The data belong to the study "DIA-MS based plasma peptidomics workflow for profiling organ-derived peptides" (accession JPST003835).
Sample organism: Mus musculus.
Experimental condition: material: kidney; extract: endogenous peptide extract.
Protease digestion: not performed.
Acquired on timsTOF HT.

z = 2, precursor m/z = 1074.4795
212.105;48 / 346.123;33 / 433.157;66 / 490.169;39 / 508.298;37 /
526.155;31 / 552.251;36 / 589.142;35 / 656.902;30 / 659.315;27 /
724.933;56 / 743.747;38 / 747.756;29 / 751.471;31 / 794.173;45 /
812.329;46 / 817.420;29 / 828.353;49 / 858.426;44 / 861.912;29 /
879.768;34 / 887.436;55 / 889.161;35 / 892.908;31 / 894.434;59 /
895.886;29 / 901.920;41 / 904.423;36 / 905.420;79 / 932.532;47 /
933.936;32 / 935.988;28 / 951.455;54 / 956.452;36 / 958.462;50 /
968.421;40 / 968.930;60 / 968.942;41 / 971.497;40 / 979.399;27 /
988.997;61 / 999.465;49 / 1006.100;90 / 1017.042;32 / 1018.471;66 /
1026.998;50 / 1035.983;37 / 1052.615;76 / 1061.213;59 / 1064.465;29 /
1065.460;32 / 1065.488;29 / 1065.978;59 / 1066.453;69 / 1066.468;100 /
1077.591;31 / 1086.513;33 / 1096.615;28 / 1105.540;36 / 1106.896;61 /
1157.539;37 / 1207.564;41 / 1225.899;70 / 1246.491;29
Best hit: DPAGPNFEYAEAPSRLSPDD (high, 90%)
Precursor error: +0.0 ppm; Intensity explained: 22%; Bond coverage: 8 of 19; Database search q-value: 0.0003; Organism: Mus musculus; Precursor neutral mass: 2146.944 Da
Ion assignments: 346.123 (y3), 433.157 (y4), 1086.513 (y10), 1157.539 (y11), 904.423 (y16(2+)), 968.421 (y18(2+)), 552.251 (b6), 828.353 (b8), 901.920 (b17(2+)), 895.886 (y16-NH3(2+)), 892.908 (b17-H2O(2+)), 999.465 (b19-NH3(2+)), 1065.488 (prec-H2O(2+)), 1065.978 (prec-NH3(2+)), 968.930 (y18(2+) iso1)